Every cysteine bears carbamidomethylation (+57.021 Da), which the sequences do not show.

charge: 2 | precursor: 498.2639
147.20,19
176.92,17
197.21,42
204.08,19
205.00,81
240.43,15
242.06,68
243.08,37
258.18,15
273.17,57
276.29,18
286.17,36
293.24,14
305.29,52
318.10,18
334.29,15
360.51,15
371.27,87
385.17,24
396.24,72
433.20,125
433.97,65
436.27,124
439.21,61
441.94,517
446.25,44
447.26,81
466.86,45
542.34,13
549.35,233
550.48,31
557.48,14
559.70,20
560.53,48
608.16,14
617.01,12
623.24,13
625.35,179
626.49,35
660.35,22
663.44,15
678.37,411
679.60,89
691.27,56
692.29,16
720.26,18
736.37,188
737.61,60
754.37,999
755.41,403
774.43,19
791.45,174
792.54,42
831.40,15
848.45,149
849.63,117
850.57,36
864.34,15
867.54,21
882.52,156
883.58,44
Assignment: FGIEIMTGK
Chance of being right: 99%
Modified residues: none | Chemical formula: C45H74N10O13S | Theoretical neutral mass: 994.5158 Da | Mass error: -2.5 ppm | Intensity explained: 28% | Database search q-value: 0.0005 | Species: Bacillus subtilis | Precursor neutral mass: 994.513 Da | Order not shown by the fragments: T7-K9
Peak assignments:
ion	m/z
y6	678.37
y5	549.35
y7	791.45
y8	848.45
y4	436.27
b2	205.00
b4	447.26
y7(2+)	396.24
b6	691.27
y3	305.29
y5+i	550.48
y6-18	660.35
b6+i	692.29

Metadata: Source organism: Bacillus subtilis subsp. subtilis str. 168. The proteins had been digested by trypsin. The peptides were measured on Q Exactive Plus. Fragment m/z values are accurate only to about 0.5.